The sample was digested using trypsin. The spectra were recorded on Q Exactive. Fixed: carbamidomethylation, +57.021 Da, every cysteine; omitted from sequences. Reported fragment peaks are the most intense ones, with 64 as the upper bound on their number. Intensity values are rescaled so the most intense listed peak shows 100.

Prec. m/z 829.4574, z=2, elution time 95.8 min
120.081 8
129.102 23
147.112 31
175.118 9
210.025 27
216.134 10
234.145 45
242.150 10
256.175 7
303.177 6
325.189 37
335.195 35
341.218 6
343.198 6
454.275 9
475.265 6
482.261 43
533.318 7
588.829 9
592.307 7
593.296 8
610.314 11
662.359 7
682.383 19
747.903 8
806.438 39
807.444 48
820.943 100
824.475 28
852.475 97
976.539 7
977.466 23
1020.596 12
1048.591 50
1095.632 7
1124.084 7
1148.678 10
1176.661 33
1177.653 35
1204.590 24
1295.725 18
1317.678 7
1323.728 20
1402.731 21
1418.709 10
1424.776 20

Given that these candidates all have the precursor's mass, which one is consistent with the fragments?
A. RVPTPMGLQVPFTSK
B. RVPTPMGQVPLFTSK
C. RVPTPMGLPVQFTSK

The answer is C, RVPTPMGLPVQFTSK. How many b and y ions match? 16 for A, 14 for B and 19 for C.

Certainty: confident
Peak identities:
147.112,y1
234.145,y2
335.195,y3
482.261,y4
610.314,y5
806.438,y7
976.539,y9
1402.731,y13
256.175,b2
454.275,b4
682.383,b6
852.475,b8
475.265,b9²⁺
1048.591,b10
1176.661,b11
588.829,b11²⁺
1323.728,b12
662.359,b12²⁺
1424.776,b13
129.102,y1-H2O
216.134,y2-H2O
592.307,y5-H2O
593.296,y5-NH3
533.318,b5-H2O
747.903,b14-NH3²⁺
824.475,a8
1020.596,a10
1295.725,a12
820.943,parent-NH3²⁺
325.189,int PVQ
120.081,Imm-F